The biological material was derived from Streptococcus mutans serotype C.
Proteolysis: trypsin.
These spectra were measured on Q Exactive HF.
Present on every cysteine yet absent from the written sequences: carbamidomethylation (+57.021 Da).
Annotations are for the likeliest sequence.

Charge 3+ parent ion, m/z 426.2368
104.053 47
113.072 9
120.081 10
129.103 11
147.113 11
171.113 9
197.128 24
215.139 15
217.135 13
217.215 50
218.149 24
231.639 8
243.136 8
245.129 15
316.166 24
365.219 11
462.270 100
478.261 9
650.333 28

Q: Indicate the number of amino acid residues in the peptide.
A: 12 residues.

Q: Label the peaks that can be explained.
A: 104.053 Imm-M; 120.081 Imm-F; 129.103 y(1)-18; 147.113 y(1); 171.113 int. GL; 215.139 a(2); 217.135 int. PF-28; 218.149 y(2); 231.639 y(4)(2+); 243.136 b(2); 245.129 int. PF; 316.166 int. PFA; 365.219 y(3); 462.270 y(4); 650.333 y(6)

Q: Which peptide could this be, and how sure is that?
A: ELLTGLGMPFAK
Match probability: 99%
Runners-up: -

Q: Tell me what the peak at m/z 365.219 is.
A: The peak at m/z 365.219 comes from y(3), that is, the last 3 residues (FAK), charge 1+.

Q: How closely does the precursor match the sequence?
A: With a calculated m/z of 426.2372, the error comes to -0.9 ppm.

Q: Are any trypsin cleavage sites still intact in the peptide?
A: None.